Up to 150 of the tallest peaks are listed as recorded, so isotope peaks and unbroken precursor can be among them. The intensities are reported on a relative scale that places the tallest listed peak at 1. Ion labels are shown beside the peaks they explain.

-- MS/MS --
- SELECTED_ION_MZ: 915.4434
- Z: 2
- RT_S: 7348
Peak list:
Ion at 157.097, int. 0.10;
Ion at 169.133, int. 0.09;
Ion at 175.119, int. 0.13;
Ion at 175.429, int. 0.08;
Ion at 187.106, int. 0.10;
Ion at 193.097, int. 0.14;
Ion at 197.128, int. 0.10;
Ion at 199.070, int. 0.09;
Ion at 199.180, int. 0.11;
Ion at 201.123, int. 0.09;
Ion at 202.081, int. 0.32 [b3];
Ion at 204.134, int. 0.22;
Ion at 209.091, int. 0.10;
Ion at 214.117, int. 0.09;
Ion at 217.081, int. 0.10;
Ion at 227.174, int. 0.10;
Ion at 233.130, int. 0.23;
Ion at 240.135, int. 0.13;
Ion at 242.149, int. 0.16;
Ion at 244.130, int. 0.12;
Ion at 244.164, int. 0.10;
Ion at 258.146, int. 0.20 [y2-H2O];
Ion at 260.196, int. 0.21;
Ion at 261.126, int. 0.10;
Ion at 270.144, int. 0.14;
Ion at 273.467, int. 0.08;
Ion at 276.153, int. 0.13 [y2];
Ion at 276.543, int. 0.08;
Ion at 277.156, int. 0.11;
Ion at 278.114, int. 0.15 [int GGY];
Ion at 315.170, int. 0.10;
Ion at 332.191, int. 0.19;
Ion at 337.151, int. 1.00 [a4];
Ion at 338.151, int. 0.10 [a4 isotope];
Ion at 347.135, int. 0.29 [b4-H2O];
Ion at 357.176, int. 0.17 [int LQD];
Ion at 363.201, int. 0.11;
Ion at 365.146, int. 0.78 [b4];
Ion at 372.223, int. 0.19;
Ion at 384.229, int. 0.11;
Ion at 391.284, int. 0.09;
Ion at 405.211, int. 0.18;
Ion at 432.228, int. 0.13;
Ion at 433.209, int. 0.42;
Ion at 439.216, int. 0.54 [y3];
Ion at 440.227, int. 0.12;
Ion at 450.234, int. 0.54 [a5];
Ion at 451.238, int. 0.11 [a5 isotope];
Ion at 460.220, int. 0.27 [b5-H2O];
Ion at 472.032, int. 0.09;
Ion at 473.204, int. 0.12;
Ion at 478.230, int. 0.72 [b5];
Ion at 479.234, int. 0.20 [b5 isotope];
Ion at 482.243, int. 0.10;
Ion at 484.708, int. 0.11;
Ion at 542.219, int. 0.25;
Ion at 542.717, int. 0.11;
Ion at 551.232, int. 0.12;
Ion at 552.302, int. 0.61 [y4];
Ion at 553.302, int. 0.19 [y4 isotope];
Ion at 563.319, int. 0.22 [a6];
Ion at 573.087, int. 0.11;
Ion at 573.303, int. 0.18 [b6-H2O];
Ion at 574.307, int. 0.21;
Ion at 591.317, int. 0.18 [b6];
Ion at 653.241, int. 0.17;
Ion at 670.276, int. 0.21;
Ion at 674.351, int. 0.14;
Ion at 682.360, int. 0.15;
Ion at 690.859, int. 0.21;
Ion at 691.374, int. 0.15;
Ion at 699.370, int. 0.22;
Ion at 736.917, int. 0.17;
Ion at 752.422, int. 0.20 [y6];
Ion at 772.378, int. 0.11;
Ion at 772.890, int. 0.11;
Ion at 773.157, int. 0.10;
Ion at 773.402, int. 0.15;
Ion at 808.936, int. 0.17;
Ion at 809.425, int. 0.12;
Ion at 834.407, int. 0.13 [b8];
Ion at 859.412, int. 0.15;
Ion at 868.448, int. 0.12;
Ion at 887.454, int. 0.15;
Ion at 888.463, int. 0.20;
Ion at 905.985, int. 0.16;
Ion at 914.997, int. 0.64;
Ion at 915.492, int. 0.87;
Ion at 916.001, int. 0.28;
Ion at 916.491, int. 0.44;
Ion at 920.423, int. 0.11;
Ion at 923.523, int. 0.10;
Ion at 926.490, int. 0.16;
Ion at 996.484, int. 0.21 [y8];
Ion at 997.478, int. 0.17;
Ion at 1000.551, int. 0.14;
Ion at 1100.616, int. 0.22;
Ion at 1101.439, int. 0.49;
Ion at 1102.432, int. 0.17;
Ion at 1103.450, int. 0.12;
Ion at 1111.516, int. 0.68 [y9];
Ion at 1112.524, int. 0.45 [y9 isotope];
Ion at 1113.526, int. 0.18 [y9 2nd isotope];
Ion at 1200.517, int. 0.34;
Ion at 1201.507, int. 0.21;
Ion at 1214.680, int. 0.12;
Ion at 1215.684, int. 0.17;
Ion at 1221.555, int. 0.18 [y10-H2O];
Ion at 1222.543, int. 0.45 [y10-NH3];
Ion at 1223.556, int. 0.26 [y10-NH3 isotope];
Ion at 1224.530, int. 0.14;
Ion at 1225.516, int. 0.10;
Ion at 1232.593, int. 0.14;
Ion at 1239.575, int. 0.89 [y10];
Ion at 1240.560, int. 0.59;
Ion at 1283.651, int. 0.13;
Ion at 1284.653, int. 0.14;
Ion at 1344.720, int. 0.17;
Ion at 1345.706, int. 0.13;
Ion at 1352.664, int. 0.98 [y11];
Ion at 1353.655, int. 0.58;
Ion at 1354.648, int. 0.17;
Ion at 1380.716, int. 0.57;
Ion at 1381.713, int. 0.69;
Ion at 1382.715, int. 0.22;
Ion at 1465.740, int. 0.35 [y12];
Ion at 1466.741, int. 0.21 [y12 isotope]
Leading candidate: SGGYLLQDEDTVLYEK
Confidence: 99%
Modifications: none
Calculated monoisotopic mass: 1828.8731 Da
Bond coverage: 10 of 15
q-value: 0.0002
Protein match: Bifunctional purine biosynthesis protein PurH (purH, O67775)
Residues: 362-377
Protein's organism: Aquifex aeolicus
Observed mass: 1828.872 Da
Cleavage: one end was not made by the enzyme

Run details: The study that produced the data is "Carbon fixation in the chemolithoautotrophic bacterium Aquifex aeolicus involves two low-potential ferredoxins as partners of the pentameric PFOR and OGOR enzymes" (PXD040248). Material from Aquifex aeolicus was analysed. Protease: trypsin. Instrument: Q Exactive, HCD.